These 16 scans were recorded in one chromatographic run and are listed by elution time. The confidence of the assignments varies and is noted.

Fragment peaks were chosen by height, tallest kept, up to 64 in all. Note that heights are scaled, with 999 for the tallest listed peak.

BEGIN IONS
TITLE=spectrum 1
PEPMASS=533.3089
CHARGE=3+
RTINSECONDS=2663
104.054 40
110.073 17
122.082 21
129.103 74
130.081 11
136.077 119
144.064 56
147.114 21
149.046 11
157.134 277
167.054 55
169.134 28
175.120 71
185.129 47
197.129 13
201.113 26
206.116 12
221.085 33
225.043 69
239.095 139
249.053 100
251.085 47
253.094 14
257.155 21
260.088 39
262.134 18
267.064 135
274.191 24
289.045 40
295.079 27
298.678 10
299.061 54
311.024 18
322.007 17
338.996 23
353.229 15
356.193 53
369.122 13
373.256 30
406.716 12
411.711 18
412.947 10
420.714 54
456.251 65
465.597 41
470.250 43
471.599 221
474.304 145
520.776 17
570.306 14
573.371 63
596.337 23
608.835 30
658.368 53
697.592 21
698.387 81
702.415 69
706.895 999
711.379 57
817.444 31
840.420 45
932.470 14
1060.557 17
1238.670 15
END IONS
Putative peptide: ALPVRKDDEVTVVR selected as M+1
ID confidence: 99%
Calculated mass: 1595.8995 Da; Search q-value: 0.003
Fragment annotation:
- a2, 157.134
- int PV-CO, 169.134
- y1, 175.120
- b2, 185.129
- int PV, 197.129
- y2, 274.191
- int PVR, 353.229
- y3, 373.256
- y12 3+, 471.599
- y4, 474.304
- y5, 573.371
- y10 2+, 608.835
- y11 2+, 658.368
- y12-NH3 2+, 698.387
- y6, 702.415
- y12 2+, 706.895
- int PVRKDD, 711.379
- y7, 817.444
- y8, 932.470
- y9, 1060.557

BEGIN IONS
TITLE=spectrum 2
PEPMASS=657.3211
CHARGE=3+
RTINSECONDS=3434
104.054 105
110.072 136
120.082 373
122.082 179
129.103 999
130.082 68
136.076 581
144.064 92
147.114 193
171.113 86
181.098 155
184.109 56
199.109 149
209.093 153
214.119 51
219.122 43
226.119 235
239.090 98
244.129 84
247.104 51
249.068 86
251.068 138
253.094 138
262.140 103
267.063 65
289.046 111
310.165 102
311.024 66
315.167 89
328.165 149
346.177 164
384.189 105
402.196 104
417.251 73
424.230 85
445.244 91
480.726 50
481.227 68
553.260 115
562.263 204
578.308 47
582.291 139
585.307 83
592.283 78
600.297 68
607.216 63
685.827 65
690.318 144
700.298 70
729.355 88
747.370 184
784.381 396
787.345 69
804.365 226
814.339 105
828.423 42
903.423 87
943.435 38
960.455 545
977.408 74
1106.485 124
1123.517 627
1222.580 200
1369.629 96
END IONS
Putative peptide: DKGTPTFVYGVNHENYK selected as M+1
ID confidence: 99%
Calculated mass: 1967.9377 Da; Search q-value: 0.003
Fragment annotation:
- immonium H, 110.072
- immonium F, 120.082
- y1-H2O, 129.103
- immonium Y, 136.076
- y1, 147.114
- int TP-CO, 171.113
- int TP-H2O, 181.098
- int TP, 199.109
- int VN, 214.119
- b2-H2O, 226.119
- b2, 244.129
- int PTF-H2O, 328.165
- int PTF, 346.177
- b4-H2O, 384.189
- b4, 402.196
- int PTFV, 445.244
- y8 2+, 480.726
- y8 2+ M+1, 481.227
- y4, 553.260
- y9 2+, 562.263
- b6-H2O, 582.291
- b6, 600.297
- y5, 690.318
- b7-H2O, 729.355
- b7, 747.370
- y13 2+, 784.381
- y6-NH3, 787.345
- y6, 804.365
- b8-H2O, 828.423
- y7, 903.423
- y8-NH3, 943.435
- y8, 960.455
- y9-NH3, 1106.485
- y9, 1123.517
- y10, 1222.580
- y11, 1369.629

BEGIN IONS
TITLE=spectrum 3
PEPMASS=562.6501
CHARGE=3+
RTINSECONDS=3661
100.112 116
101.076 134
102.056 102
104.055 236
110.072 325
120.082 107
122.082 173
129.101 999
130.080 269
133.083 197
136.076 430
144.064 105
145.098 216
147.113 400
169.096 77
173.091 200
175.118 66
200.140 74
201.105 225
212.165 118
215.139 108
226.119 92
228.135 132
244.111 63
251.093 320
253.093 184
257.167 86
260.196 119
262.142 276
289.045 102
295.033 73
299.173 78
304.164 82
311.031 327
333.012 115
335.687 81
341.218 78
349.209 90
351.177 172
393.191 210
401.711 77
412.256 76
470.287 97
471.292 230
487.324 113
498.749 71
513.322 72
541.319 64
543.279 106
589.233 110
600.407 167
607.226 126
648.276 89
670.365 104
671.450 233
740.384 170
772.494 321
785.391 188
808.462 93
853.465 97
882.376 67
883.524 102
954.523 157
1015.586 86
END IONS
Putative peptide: RKGQAEDQTALNLIK selected as M+1
ID confidence: 99%
Calculated mass: 1683.9268 Da; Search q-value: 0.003
Fragment annotation:
- immonium E, 102.056
- y1, 147.113
- y2, 260.196
- int ALN, 299.173
- b6 2+, 335.687
- int LNL, 341.218
- b7 2+, 393.191
- int ALNL, 412.256
- b4, 470.287
- y4, 487.324
- b9-H2O 2+, 498.749
- b5, 541.319
- b10 2+, 543.279
- y5, 600.407
- b6, 670.365
- y6, 671.450
- y7, 772.494
- b7, 785.391
- y8-NH3, 883.524
- y9, 1015.586

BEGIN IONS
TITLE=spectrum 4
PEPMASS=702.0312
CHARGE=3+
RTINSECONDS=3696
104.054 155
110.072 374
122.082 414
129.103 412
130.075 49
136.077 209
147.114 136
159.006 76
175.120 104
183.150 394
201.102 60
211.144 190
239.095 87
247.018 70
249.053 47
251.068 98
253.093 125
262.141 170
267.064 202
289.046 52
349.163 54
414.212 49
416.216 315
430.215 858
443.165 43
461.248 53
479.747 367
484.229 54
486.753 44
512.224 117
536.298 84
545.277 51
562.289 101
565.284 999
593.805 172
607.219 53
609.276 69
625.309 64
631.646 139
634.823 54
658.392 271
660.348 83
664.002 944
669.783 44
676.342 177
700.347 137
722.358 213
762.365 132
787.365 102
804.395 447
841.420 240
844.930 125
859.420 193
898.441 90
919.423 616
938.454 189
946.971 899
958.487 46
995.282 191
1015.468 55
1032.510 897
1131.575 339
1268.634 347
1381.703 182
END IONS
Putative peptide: IPPNHYIHVLDQNTNTAR selected as M+1
ID confidence: 99%
Calculated mass: 2102.0657 Da; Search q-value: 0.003
Fragment annotation:
- immonium H, 110.072
- immonium Y, 136.077
- y1, 175.120
- a2, 183.150
- b2, 211.144
- int PNH, 349.163
- int HYI, 414.212
- y4, 461.248
- b8 2+, 486.753
- int PNHY, 512.224
- b9 2+, 536.298
- y5-NH3, 545.277
- y5, 562.289
- int PPNHY, 609.276
- int PNHYI, 625.309
- y16 3+, 631.646
- y11 2+, 634.823
- y17 3+, 664.002
- y6, 676.342
- b6, 722.358
- int PNHYIH, 762.365
- y7-NH3, 787.365
- y7, 804.395
- y14 2+, 841.420
- y15 2+, 898.441
- y8, 919.423
- y16-NH3 2+, 938.454
- y16 2+, 946.971
- y9-NH3, 1015.468
- y9, 1032.510
- y10, 1131.575
- y11, 1268.634
- y12, 1381.703

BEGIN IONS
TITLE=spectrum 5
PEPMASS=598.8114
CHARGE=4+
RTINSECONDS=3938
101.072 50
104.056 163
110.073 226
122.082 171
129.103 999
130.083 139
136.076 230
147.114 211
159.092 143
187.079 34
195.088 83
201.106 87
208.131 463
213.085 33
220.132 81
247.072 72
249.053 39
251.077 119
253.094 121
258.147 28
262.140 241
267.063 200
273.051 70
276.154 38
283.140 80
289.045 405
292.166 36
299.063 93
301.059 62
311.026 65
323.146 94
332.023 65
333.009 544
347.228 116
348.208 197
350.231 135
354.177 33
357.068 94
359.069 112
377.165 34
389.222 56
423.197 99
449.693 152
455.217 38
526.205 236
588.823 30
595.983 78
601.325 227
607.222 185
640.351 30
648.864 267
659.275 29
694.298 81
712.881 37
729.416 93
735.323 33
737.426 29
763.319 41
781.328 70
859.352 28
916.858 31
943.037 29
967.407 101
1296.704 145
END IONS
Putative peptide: HGEVCPASWKPGQATIKPDIEK selected as M+1
ID confidence: 99%
Calculated mass: 2390.2053 Da; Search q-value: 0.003
Fragment annotation:
- immonium Q, 101.072
- immonium H, 110.073
- y1-H2O, 129.103
- y1, 147.114
- immonium W, 159.092
- b2, 195.088
- y2-H2O, 258.147
- y2, 276.154
- int PGQ, 283.140
- int PGQA, 354.177
- b4, 423.197
- b5, 526.205
- y5, 601.325
- y12-NH3 2+, 640.351
- y12 2+, 648.864
- b7, 694.298
- y6, 729.416
- b8-H2O, 763.319
- b8, 781.328
- b9, 967.407
- y12, 1296.704

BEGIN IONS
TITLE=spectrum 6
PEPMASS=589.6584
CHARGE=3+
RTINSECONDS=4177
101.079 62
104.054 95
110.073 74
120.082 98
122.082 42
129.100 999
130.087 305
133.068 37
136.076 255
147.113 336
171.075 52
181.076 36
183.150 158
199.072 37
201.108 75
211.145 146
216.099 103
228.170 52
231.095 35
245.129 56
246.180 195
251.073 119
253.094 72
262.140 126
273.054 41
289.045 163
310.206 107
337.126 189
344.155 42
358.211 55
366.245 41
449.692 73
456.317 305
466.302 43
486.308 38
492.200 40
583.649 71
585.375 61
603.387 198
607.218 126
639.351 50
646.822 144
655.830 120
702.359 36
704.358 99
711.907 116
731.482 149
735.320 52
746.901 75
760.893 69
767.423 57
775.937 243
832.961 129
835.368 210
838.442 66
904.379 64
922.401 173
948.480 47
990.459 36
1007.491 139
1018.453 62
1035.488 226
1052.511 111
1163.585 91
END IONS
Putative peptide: TNQYRGDSIKFPIVK selected as M+1
ID confidence: 99%
Calculated mass: 1764.9523 Da; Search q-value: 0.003
Fragment annotation:
- immonium F, 120.082
- y1-NH3, 130.087
- immonium Y, 136.076
- y1, 147.113
- int PI-CO, 183.150
- b2-NH3, 199.072
- int PI, 211.145
- b2, 216.099
- y2-H2O, 228.170
- int FP, 245.129
- y2, 246.180
- b3, 344.155
- int FPI, 358.211
- y6 2+, 366.245
- y4, 456.317
- y8 2+, 466.302
- int IKFP, 486.308
- prec-NH3 3+, 583.649
- y5, 603.387
- b11-H2O 2+, 646.822
- b11 2+, 655.830
- b12 2+, 704.358
- y12 2+, 711.907
- y6, 731.482
- b13 2+, 760.893
- y13-NH3 2+, 767.423
- y13 2+, 775.937
- y14 2+, 832.961
- b7, 835.368
- b8-H2O, 904.379
- b8, 922.401
- a9, 1007.491
- b9-NH3, 1018.453
- b9, 1035.488
- b10, 1163.585

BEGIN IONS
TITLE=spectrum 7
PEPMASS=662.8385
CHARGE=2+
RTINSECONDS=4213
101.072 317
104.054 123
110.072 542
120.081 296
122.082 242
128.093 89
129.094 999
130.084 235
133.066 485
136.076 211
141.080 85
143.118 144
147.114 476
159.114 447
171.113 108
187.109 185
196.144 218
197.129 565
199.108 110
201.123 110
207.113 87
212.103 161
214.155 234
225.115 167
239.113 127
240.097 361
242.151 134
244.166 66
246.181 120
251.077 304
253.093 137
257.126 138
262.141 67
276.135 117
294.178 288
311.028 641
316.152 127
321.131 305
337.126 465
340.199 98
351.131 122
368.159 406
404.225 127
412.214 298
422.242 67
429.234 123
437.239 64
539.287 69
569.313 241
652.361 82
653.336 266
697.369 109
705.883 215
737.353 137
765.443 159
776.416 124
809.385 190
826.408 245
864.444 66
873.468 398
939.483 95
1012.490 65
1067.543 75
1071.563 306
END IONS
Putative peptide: QQQIQEFQFK selected as M+1
ID confidence: 99%
Calculated mass: 1322.6619 Da; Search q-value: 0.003
Fragment annotation:
- a1, 101.072
- immonium F, 120.081
- y1-NH3, 130.084
- y1, 147.114
- b2-H2O, 239.113
- b2-NH3, 240.097
- b2, 257.126
- y2, 294.178
- b3-NH3, 368.159
- y3, 422.242
- y4, 569.313
- prec-H2O 2+, 653.336
- b6-H2O, 737.353
- y6-NH3, 809.385
- y6, 826.408
- y7, 939.483
- b8-H2O, 1012.490
- y8, 1067.543

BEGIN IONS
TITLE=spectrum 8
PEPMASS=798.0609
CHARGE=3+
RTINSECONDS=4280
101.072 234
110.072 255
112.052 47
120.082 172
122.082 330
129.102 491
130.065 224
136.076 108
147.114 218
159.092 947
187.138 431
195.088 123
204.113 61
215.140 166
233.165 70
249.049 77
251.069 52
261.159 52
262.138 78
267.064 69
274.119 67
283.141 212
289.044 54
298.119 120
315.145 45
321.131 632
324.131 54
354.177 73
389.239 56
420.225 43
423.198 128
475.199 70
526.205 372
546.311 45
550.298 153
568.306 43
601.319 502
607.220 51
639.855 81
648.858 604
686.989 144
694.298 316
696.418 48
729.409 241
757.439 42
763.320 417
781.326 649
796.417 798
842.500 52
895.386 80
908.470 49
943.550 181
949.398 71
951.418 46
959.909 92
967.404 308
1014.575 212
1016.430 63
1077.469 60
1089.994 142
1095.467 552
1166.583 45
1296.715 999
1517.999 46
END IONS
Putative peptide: HGEVCPASWQPGQATIKPDIEK selected as M+1
ID confidence: 99%
Calculated mass: 2390.1689 Da; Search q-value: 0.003
Fragment annotation:
- immonium Q, 101.072
- immonium H, 110.072
- y1-H2O, 129.102
- y1, 147.114
- immonium W, 159.092
- b2, 195.088
- int TI, 215.140
- int SW, 274.119
- int QPG, 283.141
- int WQ, 315.145
- b3, 324.131
- int PGQA, 354.177
- y3, 389.239
- b4, 423.198
- b9-H2O 2+, 475.199
- b5, 526.205
- int PGQATI, 568.306
- y5, 601.319
- y12-H2O 2+, 639.855
- y12 2+, 648.858
- b7, 694.298
- y6, 729.409
- b8-H2O, 763.320
- b8, 781.326
- y7, 842.500
- y8, 943.550
- b9-H2O, 949.398
- b9, 967.404
- y9, 1014.575
- b10-H2O, 1077.469
- b10, 1095.467
- y12, 1296.715

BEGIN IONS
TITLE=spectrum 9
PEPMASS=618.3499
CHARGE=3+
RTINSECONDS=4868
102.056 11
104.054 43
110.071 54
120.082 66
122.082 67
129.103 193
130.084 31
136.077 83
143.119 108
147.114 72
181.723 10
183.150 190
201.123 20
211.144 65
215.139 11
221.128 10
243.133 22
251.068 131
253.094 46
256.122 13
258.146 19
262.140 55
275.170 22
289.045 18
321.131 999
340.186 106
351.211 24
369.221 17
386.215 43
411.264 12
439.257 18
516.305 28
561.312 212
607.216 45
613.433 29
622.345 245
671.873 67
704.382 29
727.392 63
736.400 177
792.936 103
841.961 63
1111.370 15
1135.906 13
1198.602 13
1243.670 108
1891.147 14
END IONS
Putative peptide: GIPIEVPDKVRFPEQK selected as M+1
ID confidence: 90%
Calculated mass: 1851.0254 Da; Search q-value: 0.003
Fragment annotation:
- immonium E, 102.056
- immonium F, 120.082
- y1-H2O, 129.103
- a2, 143.119
- y1, 147.114
- y2-NH3, 258.146
- y2, 275.170
- int PIE, 340.186
- int PIEV, 439.257
- y8 2+, 516.305
- y14 3+, 561.312
- y10 2+, 622.345
- y11 2+, 671.873
- y12-H2O 2+, 727.392
- y12 2+, 736.400
- y13 2+, 792.936
- y10, 1243.670

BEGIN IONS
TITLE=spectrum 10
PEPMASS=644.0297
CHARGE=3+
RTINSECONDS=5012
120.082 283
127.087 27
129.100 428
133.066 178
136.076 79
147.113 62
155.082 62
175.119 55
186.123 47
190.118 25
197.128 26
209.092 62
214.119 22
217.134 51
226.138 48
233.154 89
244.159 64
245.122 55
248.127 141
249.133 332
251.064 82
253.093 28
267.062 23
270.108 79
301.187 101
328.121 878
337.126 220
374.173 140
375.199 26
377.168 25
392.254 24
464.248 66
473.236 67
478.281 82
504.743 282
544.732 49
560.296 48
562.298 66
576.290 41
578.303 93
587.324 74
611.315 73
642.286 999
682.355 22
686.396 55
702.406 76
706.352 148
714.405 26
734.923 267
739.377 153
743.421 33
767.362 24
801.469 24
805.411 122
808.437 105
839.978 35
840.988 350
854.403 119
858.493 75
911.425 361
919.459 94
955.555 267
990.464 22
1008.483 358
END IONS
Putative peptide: SIKGVQTPYPGVDVVTIR selected as M+1
ID confidence: 45%
Fragment annotation:
- immonium Y, 136.076
- y1, 175.119
- y3-H2O 2+, 186.123
- y9 2+, 478.281
- y6, 702.406
- b7, 714.405
- y7, 801.469
- y8, 858.493
- y9, 955.555

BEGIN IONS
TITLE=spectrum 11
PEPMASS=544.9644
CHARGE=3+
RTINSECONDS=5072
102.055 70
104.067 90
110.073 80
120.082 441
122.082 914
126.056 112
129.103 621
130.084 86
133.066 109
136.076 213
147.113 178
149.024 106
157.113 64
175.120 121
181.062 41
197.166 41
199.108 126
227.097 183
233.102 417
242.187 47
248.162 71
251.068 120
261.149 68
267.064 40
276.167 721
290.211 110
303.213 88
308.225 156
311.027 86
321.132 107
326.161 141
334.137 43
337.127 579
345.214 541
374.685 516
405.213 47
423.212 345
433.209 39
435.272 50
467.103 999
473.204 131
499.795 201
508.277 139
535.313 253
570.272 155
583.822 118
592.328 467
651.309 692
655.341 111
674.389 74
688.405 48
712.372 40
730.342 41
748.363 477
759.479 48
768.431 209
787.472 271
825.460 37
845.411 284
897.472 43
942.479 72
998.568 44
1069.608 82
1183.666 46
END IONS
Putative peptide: LKIFEGVPPPYDTR selected as M+1
ID confidence: 99%
Calculated mass: 1630.8719 Da; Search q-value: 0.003
Fragment annotation:
- immonium E, 102.055
- immonium F, 120.082
- immonium Y, 136.076
- y1, 175.120
- b2, 242.187
- y2, 276.167
- y5 2+, 326.161
- int FEG, 334.137
- y6 2+, 374.685
- y7 2+, 423.212
- int FEGV, 433.209
- int PPYD, 473.204
- y5, 651.309
- b6, 688.405
- y6, 748.363
- a7, 759.479
- b7, 787.472
- y7, 845.411

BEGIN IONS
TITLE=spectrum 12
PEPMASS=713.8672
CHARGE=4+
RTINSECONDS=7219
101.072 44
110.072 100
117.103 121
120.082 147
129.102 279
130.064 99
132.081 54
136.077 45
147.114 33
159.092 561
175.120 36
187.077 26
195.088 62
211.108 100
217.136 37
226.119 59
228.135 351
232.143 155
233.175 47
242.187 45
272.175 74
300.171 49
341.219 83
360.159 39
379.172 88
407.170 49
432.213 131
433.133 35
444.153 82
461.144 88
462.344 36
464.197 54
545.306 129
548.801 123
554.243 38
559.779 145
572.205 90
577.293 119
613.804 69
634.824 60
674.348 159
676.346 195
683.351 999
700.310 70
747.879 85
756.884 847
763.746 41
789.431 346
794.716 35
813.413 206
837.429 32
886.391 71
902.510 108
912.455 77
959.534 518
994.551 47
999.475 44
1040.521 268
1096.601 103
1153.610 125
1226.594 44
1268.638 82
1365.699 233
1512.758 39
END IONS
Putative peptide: VQIKPQCDQWIFPDGHGIIMLAEGR selected as M+1
ID confidence: 99%
Calculated mass: 2850.4309 Da; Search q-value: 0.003
Fragment annotation:
- immonium Q, 101.072
- immonium H, 110.072
- immonium F, 120.082
- immonium W, 159.092
- y1, 175.120
- int GH, 195.088
- b2-NH3, 211.108
- int PQ, 226.119
- b2, 228.135
- y2, 232.143
- int IK, 242.187
- int WI-CO, 272.175
- int WI, 300.171
- b3, 341.219
- int PDGH, 407.170
- int PQCD, 444.153
- y5, 545.306
- y10 2+, 548.801
- b10 2+, 613.804
- y12 2+, 634.824
- y13-H2O 2+, 674.348
- y6, 676.346
- y13 2+, 683.351
- y14-H2O 2+, 747.879
- y14 2+, 756.884
- y7, 789.431
- y8, 902.510
- b8, 912.455
- y9, 959.534
- b9, 1040.521
- y10, 1096.601
- y11, 1153.610
- b10, 1226.594
- y12, 1268.638
- y13, 1365.699
- y14, 1512.758

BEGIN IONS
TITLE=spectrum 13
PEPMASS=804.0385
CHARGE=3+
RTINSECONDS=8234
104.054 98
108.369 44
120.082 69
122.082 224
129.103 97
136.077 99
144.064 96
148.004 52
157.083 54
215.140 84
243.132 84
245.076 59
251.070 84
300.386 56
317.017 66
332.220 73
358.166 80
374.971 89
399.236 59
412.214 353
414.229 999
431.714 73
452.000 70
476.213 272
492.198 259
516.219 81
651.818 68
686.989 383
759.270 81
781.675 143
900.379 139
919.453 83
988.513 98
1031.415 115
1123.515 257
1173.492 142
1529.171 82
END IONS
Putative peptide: DTHGFVGADMAALCTESALQCIR selected as M+1
ID confidence: 60%
Fragment annotation:
- immonium M, 104.054
- immonium F, 120.082
- b10 2+, 516.219
- b9, 900.379
- y8, 919.453
- b10, 1031.415
- y10, 1123.515
- b12, 1173.492

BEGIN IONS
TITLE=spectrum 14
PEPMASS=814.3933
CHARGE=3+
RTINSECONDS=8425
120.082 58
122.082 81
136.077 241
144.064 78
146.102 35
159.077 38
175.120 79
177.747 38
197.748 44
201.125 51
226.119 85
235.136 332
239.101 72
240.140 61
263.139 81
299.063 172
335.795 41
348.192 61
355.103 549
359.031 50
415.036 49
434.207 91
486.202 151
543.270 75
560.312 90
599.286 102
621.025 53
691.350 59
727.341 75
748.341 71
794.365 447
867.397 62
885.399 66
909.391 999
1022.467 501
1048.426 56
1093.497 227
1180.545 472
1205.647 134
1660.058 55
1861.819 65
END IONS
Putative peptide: VYPQEMIQTGISAIDCMNSIAR selected as M+1
ID confidence: 90%
Calculated mass: 2439.1596 Da; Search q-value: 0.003
Fragment annotation:
- immonium Y, 136.077
- int TG, 159.077
- y1, 175.120
- int IS, 201.125
- int PQ, 226.119
- b2, 263.139
- int PQEM, 486.202
- y5, 560.312
- b5-H2O, 599.286
- y6, 691.350
- int PQEMIQ, 727.341
- b6, 748.341
- y7, 794.365
- y8, 909.391
- y9, 1022.467
- y10, 1093.497
- y11, 1180.545

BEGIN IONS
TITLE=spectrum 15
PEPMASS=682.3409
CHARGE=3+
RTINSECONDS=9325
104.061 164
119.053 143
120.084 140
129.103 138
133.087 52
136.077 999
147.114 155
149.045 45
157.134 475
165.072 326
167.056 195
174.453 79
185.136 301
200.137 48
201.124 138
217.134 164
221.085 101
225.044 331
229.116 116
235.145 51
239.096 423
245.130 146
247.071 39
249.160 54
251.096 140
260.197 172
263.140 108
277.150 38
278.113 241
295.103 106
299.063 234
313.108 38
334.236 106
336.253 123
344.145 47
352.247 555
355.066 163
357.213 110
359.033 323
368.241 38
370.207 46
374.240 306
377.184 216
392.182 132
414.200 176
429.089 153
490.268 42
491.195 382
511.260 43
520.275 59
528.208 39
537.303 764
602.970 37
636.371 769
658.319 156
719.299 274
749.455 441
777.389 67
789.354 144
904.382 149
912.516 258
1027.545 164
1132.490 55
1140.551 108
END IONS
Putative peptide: AINDPFMDLDYLVYNLK selected as M+1
ID confidence: 99%
Calculated mass: 2043.0023 Da; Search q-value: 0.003
Fragment annotation:
- y1-H2O, 129.103
- immonium Y, 136.077
- y1, 147.114
- a2, 157.134
- int DL-CO, 201.124
- int PF-CO, 217.134
- int DL, 229.116
- int VY-CO, 235.145
- int PF, 245.130
- y2, 260.197
- int VY, 263.140
- int YN, 278.113
- int DLD, 344.145
- y3-NH3, 357.213
- y3, 374.240
- int VYN, 377.184
- int LDY, 392.182
- b4, 414.200
- int LVYN, 490.268
- int DPFM, 491.195
- b5, 511.260
- y4-NH3, 520.275
- y4, 537.303
- y5, 636.371
- b6, 658.319
- y6, 749.455
- b7, 789.354
- b8, 904.382
- y7, 912.516
- y8, 1027.545
- b10, 1132.490

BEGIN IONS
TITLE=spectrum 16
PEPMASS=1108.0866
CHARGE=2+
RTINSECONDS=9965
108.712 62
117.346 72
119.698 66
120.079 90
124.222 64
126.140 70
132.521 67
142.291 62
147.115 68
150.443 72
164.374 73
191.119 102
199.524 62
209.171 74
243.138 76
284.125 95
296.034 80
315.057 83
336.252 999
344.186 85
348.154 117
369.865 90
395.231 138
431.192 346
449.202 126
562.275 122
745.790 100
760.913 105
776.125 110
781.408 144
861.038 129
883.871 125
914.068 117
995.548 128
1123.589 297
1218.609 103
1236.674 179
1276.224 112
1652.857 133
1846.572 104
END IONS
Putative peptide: FAETIESSIIQTIESGLFTK selected as M+1
ID confidence: 90%
Calculated mass: 2213.1467 Da; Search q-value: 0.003
Fragment annotation:
- immonium F, 120.079
- y1, 147.115
- a2, 191.119
- b3, 348.154
- y3, 395.231
- b4-H2O, 431.192
- b4, 449.202
- y7, 781.408
- y9, 995.548
- y10, 1123.589
- y11, 1236.674
- y15, 1652.857

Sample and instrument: The biological source of the sample is Paramecium tetraurelia. Sample details: material: whole-cell extract; time: beginning of sexual cycle (meiosis); medium: WGP medium, then starved; extract: anti-FLAG immunoprecipitate. The protease used was trypsin. Analysis was carried out on Q Exactive.